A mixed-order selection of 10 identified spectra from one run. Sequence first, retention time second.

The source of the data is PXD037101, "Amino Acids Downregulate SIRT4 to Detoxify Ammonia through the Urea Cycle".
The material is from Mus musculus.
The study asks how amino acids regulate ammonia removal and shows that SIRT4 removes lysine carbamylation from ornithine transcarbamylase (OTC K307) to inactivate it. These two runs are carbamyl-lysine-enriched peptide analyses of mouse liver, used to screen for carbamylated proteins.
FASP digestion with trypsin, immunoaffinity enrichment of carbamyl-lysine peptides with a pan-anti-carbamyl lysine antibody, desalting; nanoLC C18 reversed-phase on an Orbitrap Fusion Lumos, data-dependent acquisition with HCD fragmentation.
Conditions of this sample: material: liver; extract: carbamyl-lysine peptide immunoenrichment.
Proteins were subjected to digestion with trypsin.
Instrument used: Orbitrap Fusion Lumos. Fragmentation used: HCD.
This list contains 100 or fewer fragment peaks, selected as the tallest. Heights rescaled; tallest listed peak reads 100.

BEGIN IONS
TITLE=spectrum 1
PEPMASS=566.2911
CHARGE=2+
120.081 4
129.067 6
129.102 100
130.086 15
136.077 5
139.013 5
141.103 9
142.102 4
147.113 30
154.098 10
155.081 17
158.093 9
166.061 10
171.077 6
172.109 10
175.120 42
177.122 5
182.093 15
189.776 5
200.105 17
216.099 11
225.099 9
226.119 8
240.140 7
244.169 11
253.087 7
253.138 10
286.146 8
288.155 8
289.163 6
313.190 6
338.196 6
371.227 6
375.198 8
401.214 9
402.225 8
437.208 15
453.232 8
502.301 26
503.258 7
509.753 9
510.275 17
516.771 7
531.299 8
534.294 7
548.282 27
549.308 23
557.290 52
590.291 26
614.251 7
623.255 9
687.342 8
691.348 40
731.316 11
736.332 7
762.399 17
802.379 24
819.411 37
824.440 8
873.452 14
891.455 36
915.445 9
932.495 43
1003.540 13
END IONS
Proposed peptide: QALQTSQAER
Match probability: 99%
Matched peaks:
158.093	y1-NH3
172.109	a2
175.120	y1
182.093	b2-H2O
200.105	b2
286.146	y2-H2O
313.190	b3
375.198	y3
503.258	y4
557.290	p-H2O++
590.291	y5
691.348	y6
802.379	y7-NH3
819.411	y7
915.445	y8-NH3
932.495	y8
1003.540	y9
Recorded at 17.0 min

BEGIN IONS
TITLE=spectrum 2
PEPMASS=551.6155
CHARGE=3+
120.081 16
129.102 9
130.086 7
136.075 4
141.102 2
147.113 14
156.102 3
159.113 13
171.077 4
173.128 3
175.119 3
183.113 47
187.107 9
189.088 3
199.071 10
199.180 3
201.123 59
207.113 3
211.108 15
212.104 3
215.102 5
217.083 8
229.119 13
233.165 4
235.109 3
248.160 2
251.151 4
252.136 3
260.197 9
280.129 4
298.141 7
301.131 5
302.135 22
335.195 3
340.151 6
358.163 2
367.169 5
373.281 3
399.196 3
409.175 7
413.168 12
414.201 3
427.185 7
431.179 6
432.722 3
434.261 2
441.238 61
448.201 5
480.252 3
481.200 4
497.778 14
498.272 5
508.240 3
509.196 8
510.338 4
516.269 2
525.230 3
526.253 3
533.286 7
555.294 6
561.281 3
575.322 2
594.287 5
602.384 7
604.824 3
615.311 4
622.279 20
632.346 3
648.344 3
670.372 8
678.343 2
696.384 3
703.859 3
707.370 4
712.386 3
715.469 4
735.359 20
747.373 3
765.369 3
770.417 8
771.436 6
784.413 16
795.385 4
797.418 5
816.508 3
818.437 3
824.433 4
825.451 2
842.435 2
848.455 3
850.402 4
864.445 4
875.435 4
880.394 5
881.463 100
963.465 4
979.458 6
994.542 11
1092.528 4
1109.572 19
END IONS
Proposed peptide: EVESVDLPNC[+57.0215]HLIK
Match probability: 99%
Matched peaks:
129.102	y1-H2O
130.086	y1-NH3
147.113	y1
159.113	SV-CO internal
187.107	SV internal
189.088	ES-CO internal
199.071	ES-H2O internal
201.123	a2
211.108	b2-H2O
212.104	PN internal
215.102	VD internal
217.083	ES internal
229.119	b2
251.151	HL internal
260.197	y2
302.135	SVD internal
340.151	b3-H2O
358.163	b3
373.281	y3
427.185	b4-H2O
431.179	ESVD internal
432.722	y7-NH3++
441.238	y7++
497.778	y8++
509.196	PNC[+57.0215]H internal
510.338	y4
526.253	b5-H2O
555.294	y9++
604.824	y10++
622.279	PNC[+57.0215]HL internal
648.344	y11++
670.372	y5
703.859	y12-H2O++
735.359	PNC[+57.0215]HLI internal
784.413	y6
864.445	y7-NH3
881.463	y7
994.542	y8
1109.572	y9
Recorded at 35.1 min

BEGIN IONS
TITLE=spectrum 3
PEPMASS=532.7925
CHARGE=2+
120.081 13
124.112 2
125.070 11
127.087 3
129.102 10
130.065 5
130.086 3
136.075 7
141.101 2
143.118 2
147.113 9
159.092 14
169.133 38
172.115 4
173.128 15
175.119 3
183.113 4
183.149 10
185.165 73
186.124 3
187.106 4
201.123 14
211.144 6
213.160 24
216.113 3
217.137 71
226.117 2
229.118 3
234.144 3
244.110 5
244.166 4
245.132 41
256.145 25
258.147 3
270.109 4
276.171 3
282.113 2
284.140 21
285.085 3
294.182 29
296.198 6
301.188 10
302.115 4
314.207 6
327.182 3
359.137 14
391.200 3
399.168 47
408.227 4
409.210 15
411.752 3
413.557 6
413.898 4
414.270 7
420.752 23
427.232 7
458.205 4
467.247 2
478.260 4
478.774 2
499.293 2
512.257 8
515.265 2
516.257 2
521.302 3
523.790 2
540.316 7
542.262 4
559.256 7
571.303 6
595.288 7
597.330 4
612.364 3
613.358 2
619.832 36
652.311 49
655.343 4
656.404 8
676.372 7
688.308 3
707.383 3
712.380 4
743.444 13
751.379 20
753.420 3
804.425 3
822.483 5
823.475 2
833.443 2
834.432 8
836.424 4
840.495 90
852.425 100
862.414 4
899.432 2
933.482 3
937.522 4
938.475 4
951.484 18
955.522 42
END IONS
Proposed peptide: LVTVGWDFK
Match probability: 99%
Matched peaks:
120.081	Imm-F
129.102	y1-H2O
130.086	y1-NH3
147.113	y1
159.092	Imm-W
185.165	a2
213.160	b2
258.147	TVG internal
276.171	y2-H2O
294.182	y2
296.198	b3-H2O
314.207	b3
359.137	GWD internal
391.200	y3-H2O
409.210	y3
458.205	VGWD internal
467.247	y8-H2O++
523.790	p-H2O++
595.288	y4
652.311	y5
751.379	y6
852.425	y7
933.482	y8-H2O
951.484	y8
Recorded at 44.0 min

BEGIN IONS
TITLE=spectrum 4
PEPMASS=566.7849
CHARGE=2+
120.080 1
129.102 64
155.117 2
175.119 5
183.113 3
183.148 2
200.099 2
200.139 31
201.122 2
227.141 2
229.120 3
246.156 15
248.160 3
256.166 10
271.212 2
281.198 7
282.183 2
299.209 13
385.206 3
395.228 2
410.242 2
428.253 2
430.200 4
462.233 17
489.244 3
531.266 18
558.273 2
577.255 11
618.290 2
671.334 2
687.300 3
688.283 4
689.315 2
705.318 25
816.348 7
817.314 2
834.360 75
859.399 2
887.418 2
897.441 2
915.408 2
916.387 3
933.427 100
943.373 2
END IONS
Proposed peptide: AKVEQDSEAR
Match probability: 99%
Matched peaks:
175.119	y1
183.113	b2-NH3
200.139	b2
201.122	VE-CO internal
229.120	VE internal
246.156	y2
271.212	a3
281.198	b3-H2O
282.183	b3-NH3
299.209	b3
410.242	b4-H2O
428.253	b4
462.233	y4
531.266	y9++
558.273	p-NH3++
577.255	y5
671.334	b6
687.300	y6-H2O
688.283	y6-NH3
705.318	y6
816.348	y7-H2O
834.360	y7
887.418	b8
915.408	y8-H2O
933.427	y8
Recorded at 7.1 min

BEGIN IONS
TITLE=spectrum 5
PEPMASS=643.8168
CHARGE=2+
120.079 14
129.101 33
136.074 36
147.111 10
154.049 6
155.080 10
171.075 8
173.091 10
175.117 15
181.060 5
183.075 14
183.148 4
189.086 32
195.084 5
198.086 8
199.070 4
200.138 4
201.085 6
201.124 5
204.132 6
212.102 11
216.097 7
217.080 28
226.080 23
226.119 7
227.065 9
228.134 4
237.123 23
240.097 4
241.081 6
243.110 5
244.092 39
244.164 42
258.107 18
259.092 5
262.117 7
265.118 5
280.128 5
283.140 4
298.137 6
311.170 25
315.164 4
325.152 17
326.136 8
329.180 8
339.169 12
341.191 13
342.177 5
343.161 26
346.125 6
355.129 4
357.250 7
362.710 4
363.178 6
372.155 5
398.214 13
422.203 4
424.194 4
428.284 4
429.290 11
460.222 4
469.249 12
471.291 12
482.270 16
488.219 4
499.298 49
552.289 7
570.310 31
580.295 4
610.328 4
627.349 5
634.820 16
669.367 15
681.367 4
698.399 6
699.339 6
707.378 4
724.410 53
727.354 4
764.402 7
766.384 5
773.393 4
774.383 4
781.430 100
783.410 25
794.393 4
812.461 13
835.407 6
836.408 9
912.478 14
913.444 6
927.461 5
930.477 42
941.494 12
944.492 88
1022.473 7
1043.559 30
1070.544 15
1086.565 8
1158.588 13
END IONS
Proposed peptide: SEEENQVNLPK
Match probability: 99%
Matched peaks:
129.101	y1-H2O
147.111	y1
189.086	a2
199.070	b2-H2O
217.080	b2
244.164	y2
346.125	b3
357.250	y3
398.214	y7-NH3++
471.291	y4
812.461	y7
941.494	y8
1070.544	y9
Looks chimeric with: QDVYGPQPQVR/2 at m/z 643.83, with y1 175.117, b2 244.092, b3 343.161, y4 499.298, y6 724.410, y7 781.430, y8 944.492, y9 1043.559, y10 1158.588
Recorded at 25.5 min

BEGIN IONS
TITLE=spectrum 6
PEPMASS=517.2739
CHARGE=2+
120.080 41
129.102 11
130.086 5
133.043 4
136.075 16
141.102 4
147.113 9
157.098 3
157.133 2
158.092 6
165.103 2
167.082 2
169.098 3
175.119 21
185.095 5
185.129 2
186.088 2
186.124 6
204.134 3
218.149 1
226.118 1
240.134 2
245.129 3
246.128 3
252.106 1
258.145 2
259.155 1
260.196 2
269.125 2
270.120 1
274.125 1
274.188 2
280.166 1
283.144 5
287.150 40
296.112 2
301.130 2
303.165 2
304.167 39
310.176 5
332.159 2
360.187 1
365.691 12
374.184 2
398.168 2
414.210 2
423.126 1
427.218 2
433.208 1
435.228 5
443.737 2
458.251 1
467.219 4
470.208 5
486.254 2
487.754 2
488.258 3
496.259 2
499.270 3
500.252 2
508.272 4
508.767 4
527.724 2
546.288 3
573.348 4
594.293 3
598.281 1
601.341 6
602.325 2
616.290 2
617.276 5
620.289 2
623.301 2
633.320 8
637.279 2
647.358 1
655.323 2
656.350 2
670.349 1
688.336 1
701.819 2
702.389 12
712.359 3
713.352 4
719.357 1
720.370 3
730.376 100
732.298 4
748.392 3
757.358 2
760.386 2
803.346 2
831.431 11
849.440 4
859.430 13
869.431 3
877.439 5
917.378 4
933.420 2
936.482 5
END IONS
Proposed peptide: FRPSLEER
Match probability: 99%
Matched peaks:
120.080	Imm-F
158.092	y1-NH3
175.119	y1
287.150	b2-NH3
304.167	y2
365.691	b6++
427.218	PSLE internal
433.208	y3
435.228	y7-NH3++
443.737	y7++
488.258	b4
508.272	p-H2O++
508.767	p-NH3++
546.288	y4
573.348	a5
601.341	b5
616.290	y5-NH3
633.320	y5
702.389	a6
712.359	y6-H2O
713.352	b6-NH3
730.376	b6
831.431	a7
859.430	b7
869.431	y7-NH3
Recorded at 22.9 min

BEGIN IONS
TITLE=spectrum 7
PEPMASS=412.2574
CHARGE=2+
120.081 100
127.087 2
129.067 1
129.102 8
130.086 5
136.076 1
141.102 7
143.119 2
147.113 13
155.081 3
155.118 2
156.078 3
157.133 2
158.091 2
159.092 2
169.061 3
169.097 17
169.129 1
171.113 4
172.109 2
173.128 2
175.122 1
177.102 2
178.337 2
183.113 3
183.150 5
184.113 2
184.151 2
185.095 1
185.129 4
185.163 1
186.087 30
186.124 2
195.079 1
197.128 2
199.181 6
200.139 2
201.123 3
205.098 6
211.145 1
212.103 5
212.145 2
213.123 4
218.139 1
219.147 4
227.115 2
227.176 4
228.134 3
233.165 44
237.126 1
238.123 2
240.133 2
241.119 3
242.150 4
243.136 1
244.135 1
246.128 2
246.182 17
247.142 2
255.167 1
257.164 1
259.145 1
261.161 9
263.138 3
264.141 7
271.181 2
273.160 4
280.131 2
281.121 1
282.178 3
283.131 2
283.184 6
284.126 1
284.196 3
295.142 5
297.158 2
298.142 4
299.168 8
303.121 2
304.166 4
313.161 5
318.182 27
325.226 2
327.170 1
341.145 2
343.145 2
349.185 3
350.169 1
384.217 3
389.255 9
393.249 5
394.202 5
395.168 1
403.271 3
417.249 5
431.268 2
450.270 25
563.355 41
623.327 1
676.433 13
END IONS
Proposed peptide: FLIGFVK
Match probability: 99%
Matched peaks:
120.081	Imm-F
129.102	y1-H2O
130.086	y1-NH3
143.119	IG-CO internal
147.113	y1
171.113	IG internal
177.102	GF-CO internal
199.181	LI-CO internal
205.098	GF internal
227.176	LI internal
233.165	a2
246.182	y2
247.142	FV internal
261.161	b2
282.178	y5++
284.196	LIG internal
304.166	GFV internal
318.182	IGF internal
393.249	y3
403.271	a4
417.249	IGFV internal
431.268	b4
450.270	y4
563.355	y5
676.433	y6
Recorded at 45.0 min

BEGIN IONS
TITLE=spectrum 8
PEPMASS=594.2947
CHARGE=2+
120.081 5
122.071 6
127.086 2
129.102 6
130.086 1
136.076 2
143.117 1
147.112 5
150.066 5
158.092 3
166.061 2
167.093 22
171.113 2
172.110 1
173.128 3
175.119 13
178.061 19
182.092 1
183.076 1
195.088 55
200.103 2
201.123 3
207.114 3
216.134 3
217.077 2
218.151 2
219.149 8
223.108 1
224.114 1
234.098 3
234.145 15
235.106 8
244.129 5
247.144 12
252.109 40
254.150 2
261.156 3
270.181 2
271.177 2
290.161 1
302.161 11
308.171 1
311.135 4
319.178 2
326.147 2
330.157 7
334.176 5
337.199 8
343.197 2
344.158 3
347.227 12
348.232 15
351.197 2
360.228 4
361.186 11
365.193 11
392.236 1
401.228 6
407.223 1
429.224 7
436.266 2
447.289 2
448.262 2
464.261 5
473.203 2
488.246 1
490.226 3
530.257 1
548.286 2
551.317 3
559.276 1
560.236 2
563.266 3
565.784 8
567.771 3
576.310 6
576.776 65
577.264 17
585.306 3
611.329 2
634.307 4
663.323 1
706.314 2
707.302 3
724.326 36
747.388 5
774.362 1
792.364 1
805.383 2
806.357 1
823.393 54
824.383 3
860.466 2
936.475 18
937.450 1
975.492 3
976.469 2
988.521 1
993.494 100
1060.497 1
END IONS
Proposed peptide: GHGIVFSEGER
Match probability: 99%
Matched peaks:
120.081	Imm-F
143.117	GI-CO internal
158.092	y1-NH3
167.093	a2
171.113	GI internal
175.119	y1
195.088	b2
207.114	FS-CO internal
219.149	VF-CO internal
224.114	a3
234.098	b3-H2O
235.106	FS internal
247.144	VF internal
252.109	b3
270.181	GIV internal
308.171	HGI internal
334.176	VFS internal
337.199	a4
344.158	y3-NH3
360.228	IVF internal
361.186	y3
365.193	b4
436.266	a5
464.261	b5
473.203	y4-NH3
488.246	y9-H2O++
490.226	y4
560.236	y5-NH3
565.784	y10++
611.329	b6
706.314	y6-H2O
707.302	y6-NH3
724.326	y6
805.383	y7-H2O
823.393	y7
936.475	y8
975.492	y9-H2O
976.469	y9-NH3
993.494	y9
Recorded at 24.1 min

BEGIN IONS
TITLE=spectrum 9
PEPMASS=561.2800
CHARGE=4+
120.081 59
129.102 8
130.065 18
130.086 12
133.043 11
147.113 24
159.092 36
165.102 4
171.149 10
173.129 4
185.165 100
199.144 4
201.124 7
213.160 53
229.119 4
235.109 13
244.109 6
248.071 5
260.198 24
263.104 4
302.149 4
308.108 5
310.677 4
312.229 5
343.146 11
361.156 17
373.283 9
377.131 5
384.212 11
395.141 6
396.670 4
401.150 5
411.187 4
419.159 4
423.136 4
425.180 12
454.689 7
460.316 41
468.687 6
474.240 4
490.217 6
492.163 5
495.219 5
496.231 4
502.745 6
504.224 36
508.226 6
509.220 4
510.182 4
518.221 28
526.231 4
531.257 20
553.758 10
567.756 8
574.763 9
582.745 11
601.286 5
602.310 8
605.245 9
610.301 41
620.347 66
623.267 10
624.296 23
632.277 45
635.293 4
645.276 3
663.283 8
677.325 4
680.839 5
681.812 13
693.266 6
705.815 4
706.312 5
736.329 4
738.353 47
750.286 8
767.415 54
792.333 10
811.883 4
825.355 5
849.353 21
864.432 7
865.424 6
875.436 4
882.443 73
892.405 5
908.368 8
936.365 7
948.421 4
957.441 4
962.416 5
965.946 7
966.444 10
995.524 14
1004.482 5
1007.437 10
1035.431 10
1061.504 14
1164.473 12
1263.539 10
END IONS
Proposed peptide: LVVSDHSHEGWLDFC[+57.0215]SLIK
Match probability: 99%
Matched peaks:
120.081	Imm-F
129.102	y1-H2O
130.086	y1-NH3
133.043	Imm-C(cam)
147.113	y1
159.092	Imm-W
171.149	VV-CO internal
173.129	SL-CO internal
185.165	a2
199.144	VV internal
201.124	SL internal
213.160	b2
229.119	LD internal
235.109	DF-CO internal
244.109	GW internal
248.071	C[+57.0215]S internal
260.198	y2
263.104	DF internal
308.108	FC[+57.0215] internal
310.677	y5++
312.229	b3
343.146	C[+57.0215]SL-H2O internal
361.156	C[+57.0215]SL internal
373.283	y3
377.131	FC[+57.0215]S-H2O internal
384.212	y6++
395.141	FC[+57.0215]S internal
423.136	DFC[+57.0215] internal
460.316	y4
474.240	C[+57.0215]SLI internal
502.745	b9++
508.226	FC[+57.0215]SL internal
531.257	b10++
620.347	y5
624.296	b11++
677.325	y17+++
680.839	b12++
738.353	b13++
767.415	y6
811.883	b14++
864.432	y7-H2O
865.424	y7-NH3
875.436	b8
882.443	y7
965.946	y16++
966.444	y16++ iso1
995.524	y8
1004.482	b9
1061.504	b10
Recorded at 48.7 min

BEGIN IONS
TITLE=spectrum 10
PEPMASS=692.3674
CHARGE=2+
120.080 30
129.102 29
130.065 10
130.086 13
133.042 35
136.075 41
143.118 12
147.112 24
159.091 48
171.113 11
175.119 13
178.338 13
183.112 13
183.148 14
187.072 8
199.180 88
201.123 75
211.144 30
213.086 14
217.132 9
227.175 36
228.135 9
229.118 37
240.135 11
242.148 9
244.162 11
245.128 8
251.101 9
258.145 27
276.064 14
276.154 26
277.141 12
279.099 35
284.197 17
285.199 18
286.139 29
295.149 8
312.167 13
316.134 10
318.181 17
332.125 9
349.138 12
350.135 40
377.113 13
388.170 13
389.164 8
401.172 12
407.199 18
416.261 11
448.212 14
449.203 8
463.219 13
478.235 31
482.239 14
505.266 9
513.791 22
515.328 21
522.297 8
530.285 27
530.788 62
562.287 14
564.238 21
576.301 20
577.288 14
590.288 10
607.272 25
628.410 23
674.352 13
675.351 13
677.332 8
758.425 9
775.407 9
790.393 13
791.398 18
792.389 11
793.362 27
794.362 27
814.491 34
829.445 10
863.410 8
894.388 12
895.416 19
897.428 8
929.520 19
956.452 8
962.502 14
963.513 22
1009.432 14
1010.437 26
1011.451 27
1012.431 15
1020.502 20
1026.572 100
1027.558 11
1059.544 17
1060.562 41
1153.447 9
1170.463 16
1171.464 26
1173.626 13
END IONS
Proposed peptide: DLEPDWLVQLR
Match probability: 99%
Matched peaks:
159.091	Imm-W
175.119	y1
201.123	a2
229.118	b2
416.261	y3
513.791	y8++
515.328	y4
628.410	y5
814.491	y6
929.520	y7
1026.572	y8
Recorded at 53.8 min